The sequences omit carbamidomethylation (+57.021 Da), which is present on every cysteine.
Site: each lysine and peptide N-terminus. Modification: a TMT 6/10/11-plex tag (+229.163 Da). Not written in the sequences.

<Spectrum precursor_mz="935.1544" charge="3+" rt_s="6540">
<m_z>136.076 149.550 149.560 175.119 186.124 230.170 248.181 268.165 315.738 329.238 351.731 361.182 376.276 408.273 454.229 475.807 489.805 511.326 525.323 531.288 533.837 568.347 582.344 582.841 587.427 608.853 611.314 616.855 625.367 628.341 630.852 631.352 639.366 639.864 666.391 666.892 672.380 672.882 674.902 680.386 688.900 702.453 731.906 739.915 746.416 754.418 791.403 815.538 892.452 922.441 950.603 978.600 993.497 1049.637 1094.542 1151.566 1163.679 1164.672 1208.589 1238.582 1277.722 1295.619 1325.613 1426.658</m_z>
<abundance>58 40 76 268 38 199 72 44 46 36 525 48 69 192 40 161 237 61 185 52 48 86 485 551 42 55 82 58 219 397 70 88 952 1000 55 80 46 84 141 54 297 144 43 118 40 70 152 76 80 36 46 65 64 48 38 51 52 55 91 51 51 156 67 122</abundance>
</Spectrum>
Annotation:
y_1 +R: 175.119
y_3 +AD: 361.182
y_5 +GI: 531.288
y_6 +P: 628.341
y_7 +Y: 791.403
b_1 +K: 587.427
b_2 +D: 702.453
b_2^2: 351.731
b_3 +L: 815.538
b_3^2: 408.273
b_4 +Y: 978.600
b_4^2: 489.805
b_5 +A: 1049.637
b_5^2: 525.323
b_6 +N: 1163.679
b_6^2: 582.344
y_6-17: 611.314
a_4: 950.603
PGI internal: 268.165
PGIAD internal: 454.229
imm. Y: 136.076
whole tag: 230.170
b_6^2 13C: 582.841
Candidate sequences:
- KDLYANTVLSGGSTM(ox)YPGIADR - 90%
Calculated mass: 2802.4628 Da; Matched intensity: 44%; Backbone bonds with an ion: 11 of 21

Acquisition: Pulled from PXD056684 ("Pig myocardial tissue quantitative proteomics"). Organism: Sus scrofa domesticus. Digestion enzyme: trypsin. Spectra from Orbitrap Fusion, fragmentation method HCD.